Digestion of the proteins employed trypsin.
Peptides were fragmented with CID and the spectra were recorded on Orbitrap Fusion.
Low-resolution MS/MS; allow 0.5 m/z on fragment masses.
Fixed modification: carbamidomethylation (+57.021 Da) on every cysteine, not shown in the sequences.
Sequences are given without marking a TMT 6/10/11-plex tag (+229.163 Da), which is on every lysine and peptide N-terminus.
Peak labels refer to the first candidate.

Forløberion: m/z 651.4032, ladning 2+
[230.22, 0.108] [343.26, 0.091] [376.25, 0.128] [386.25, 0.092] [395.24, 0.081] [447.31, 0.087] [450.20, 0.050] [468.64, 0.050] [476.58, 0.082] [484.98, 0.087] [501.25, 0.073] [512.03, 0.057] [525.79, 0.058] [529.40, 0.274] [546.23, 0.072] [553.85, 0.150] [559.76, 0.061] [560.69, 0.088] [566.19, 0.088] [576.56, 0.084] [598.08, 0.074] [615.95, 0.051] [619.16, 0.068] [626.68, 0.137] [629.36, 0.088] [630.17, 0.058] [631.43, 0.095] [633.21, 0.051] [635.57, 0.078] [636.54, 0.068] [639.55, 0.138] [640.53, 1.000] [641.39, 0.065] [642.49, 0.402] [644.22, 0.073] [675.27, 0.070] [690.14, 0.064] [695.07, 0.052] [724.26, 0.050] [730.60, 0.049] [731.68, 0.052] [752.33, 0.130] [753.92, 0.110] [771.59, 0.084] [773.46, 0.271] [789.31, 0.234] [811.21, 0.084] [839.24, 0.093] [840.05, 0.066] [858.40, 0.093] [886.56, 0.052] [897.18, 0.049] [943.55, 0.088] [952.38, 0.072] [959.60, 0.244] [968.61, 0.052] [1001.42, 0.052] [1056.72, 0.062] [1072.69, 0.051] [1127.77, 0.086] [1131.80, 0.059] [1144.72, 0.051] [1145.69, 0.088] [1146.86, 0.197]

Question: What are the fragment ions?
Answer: y5 529.40, y7 771.59, y7²⁺ 386.25, y8 858.40, y9 959.60, b1 343.26, b5 773.46, b6 886.56, b7 943.55, b8 1056.72, b9 1127.77, parent-H2O²⁺ 642.49

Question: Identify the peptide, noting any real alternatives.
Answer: LTSLELGLAR
Assignment confidence: very strong, 99%
Not ruled out: none in contention

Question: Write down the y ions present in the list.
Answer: y5, y7, y8 and y9.

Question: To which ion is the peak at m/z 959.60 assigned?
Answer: m/z 959.60 corresponds to y9, i.e. the last 9 residues (TSLELGLAR), charge 1+.